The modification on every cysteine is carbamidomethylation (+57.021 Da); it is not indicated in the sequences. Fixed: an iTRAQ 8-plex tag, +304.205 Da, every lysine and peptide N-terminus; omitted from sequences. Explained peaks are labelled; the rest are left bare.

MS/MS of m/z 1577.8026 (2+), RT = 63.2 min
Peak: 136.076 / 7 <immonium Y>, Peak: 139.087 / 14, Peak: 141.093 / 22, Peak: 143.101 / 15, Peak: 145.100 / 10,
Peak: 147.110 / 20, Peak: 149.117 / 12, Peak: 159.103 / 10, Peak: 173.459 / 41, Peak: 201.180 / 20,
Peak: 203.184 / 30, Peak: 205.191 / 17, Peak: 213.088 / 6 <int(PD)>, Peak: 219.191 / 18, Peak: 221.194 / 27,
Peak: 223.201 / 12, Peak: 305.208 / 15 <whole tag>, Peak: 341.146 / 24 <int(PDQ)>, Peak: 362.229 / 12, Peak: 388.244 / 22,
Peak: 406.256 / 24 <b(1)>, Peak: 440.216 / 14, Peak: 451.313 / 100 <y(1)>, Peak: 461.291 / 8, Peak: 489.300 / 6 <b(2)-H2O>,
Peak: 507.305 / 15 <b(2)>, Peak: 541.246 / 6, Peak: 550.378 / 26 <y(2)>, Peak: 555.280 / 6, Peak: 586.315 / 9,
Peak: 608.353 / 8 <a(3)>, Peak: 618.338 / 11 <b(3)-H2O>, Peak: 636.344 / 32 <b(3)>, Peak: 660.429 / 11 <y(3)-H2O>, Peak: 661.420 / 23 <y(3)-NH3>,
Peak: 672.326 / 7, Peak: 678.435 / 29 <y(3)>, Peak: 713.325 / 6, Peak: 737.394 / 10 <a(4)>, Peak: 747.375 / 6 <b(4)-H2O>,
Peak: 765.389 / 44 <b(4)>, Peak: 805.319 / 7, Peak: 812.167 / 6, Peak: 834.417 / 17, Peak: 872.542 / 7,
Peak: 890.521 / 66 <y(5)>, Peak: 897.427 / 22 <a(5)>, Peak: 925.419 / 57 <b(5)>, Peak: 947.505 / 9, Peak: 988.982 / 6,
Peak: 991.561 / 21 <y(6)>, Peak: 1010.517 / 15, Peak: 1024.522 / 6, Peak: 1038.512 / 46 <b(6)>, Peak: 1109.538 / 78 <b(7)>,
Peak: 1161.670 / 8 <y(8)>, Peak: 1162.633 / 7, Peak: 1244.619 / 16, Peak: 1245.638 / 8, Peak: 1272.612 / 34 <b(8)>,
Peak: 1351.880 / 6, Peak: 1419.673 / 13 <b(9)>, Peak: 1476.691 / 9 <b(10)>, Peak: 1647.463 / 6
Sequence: TTEECLAYFGVSETTGLTPDQVK, firm, 99%
Formula: C124[13C]14H220N32[15N]2O47S
Precursor mass error: -3.0 ppm
Explained intensity: 62%
Cleavages seen: 16 of 22

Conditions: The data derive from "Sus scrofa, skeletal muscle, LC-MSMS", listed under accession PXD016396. Material from Sus scrofa domesticus was analysed. Sample details: run type: fraction series; strain: Duroc x Landrace x Large White crossbred; material: longissimus dorsi skeletal muscle; multiplexed diets: control (1.31% lysine), lysine deficiency (0.83% lysine), lysine rescue, pooled reference; fraction: 12. Peptides were generated by digestion with trypsin. Peptides were fragmented with HCD and the spectra were recorded on Orbitrap Fusion.